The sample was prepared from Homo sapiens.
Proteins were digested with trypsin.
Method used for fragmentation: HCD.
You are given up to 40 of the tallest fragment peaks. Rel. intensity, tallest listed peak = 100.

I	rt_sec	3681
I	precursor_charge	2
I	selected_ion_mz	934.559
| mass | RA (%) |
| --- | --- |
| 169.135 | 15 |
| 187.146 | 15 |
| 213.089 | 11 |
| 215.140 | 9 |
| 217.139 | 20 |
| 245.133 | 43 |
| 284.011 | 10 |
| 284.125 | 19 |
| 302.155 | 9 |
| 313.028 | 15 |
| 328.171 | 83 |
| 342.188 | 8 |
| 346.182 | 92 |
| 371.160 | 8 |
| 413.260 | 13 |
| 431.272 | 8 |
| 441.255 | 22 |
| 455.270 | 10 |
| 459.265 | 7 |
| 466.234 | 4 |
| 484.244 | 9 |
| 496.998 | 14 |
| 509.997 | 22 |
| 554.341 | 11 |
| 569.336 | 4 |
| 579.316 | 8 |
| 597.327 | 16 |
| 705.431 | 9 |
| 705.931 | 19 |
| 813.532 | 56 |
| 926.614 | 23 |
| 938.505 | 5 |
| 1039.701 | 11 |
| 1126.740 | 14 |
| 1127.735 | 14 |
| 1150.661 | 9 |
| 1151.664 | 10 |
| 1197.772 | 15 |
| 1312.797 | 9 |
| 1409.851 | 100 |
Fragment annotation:
813.532: y7
926.614: y8
1039.701: y9
1126.740: y10
1197.772: y11
1312.797: y12
1409.851: y13
705.431: y13++
245.133: b2
346.182: b3
459.265: b4
328.171: b3-H2O
441.255: b4-H2O
217.139: a2
431.272: a4
187.146: int TL-CO
213.089: int PD
215.140: int TL
284.125: int PDA
342.188: int LPM
371.160: int PDAS
455.270: int LLPM
484.244: int PDASL
554.341: int PMLLV
597.327: int PDASLL
1127.735: y10 iso1
Shortlist:
- LMTLPDASLLPMLLVLK [0.99]
Mods: none | Chemical formula: C87H154N18O22S2 | Theoretical neutral mass: 1867.0927 Da | Bonds covered: 9 of 16 | From protein: Toll-like receptor 2 (TLR2, O60603) | Position in protein: 489-505 | Observed mass: 1867.103 Da | Residues whose order the peaks leave open: L1-M2, P11-K17